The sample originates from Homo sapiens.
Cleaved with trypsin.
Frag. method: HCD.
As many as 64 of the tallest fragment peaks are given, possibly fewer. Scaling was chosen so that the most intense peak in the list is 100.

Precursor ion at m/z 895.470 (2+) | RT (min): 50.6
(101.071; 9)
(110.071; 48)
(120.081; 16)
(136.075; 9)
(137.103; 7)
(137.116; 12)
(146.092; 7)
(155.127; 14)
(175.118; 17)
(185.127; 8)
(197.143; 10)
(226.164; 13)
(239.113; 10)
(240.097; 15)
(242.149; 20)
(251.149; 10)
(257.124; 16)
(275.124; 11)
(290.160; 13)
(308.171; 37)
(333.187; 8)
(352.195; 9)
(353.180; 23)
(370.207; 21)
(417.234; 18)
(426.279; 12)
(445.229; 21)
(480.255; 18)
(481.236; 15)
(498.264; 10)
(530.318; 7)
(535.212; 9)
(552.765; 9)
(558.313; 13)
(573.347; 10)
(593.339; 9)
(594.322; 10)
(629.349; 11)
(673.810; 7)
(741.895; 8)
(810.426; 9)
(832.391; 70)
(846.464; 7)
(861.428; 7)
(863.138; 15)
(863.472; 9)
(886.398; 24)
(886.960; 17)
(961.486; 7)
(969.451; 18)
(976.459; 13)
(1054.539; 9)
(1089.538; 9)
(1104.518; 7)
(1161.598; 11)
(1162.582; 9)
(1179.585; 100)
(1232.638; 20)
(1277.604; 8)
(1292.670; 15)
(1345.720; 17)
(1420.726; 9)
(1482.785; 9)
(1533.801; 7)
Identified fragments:
101.07 → a1
110.07 → imm H
175.12 → y1
239.11 → b2-H2O
240.10 → b2-NH3
242.15 → int QL
251.15 → int LH
257.12 → b2
333.19 → y3
352.20 → b3-H2O
353.18 → b3-NH3
370.21 → b3
480.26 → b4-H2O
481.24 → b4-NH3
498.26 → b4
593.34 → b5-H2O
594.32 → b5-NH3
832.39 → y7
886.96 → prec-NH3^2
969.45 → y8
1179.59 → y10
1292.67 → y11
1420.73 → y12
1533.80 → y13
Likeliest peptide: QQLQLPLHPSWEASR
P(correct): 99%
Elemental formula: C80H124N24O23; Calculated mass: 1788.9271 Da; Share of listed intensity explained: 52%; Backbone bonds with an ion: 8 of 14; Species: Homo sapiens; Observed mass: 1788.925 Da